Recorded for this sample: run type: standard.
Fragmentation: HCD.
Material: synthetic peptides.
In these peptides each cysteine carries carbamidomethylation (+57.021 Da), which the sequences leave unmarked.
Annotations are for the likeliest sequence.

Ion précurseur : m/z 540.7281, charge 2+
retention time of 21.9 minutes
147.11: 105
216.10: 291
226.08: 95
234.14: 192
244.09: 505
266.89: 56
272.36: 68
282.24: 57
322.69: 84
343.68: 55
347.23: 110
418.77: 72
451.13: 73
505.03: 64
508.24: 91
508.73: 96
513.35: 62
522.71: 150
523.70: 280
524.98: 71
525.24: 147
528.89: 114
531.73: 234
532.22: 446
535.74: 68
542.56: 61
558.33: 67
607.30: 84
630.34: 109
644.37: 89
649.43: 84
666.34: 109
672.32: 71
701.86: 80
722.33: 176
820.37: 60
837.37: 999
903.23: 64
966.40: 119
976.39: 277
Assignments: {"147.11": "y1+", "234.14": "y2+", "347.23": "y3+", "722.33": "y6+", "837.37": "y7+", "966.40": "y8+", "244.09": "b2+", "226.08": "b2-H2O+", "216.10": "a2+", "531.73": "parent-H2O++", "532.22": "parent-NH3++"}
Putative peptide: NEDDMEISK
Match probability: 99%
Modified residues: none
Calculated monoisotopic mass: 1079.4441 Da
Precursor neutral mass: 1079.442 Da
Order not fixed by the main ion series: D4-E6